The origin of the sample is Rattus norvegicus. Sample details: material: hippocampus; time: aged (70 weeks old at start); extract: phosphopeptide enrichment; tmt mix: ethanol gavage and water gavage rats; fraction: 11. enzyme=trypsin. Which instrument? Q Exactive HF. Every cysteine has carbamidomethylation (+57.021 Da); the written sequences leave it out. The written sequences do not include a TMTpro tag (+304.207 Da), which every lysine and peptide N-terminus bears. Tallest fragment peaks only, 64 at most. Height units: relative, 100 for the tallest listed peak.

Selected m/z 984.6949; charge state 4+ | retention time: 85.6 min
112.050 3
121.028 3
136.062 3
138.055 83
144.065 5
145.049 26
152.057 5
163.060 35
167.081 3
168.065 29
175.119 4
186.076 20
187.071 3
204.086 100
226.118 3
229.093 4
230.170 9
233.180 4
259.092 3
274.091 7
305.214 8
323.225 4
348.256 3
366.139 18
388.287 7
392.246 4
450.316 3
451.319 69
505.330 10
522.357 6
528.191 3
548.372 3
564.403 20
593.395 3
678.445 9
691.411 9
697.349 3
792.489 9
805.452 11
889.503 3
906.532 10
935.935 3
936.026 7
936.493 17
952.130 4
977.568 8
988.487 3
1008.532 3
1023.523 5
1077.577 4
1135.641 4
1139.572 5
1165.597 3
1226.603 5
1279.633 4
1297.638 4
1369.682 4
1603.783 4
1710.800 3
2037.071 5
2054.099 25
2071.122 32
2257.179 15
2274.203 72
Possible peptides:
1. SLWNMSAANNNIK, glycosylated (about 1865 Da of glycan, composition uncertain), 90%
Observed mass: 3934.750 Da
Fragment matches:
138.055 oxonium HexNAc fragment
144.065 oxonium HexNAc fragment
168.065 oxonium HexNAc-2H2O
186.076 oxonium HexNAc-H2O
204.086 oxonium HexNAc
229.093 int(NN)
305.214 whole tag
366.139 oxonium HexHexNAc
392.246 b1
451.319 y1
505.330 b2
528.191 oxonium Hex2HexNAc
564.403 y2
678.445 y3
691.411 b3
792.489 y4
805.452 b4
889.503 y5-NH3
906.532 y5
936.493 b5
977.568 y6
988.487 Y5+++
1023.523 b6
1135.641 y8
1165.597 b8
1279.633 b9
1603.783 b12-NH3
2071.122 Y0
2274.203 Y1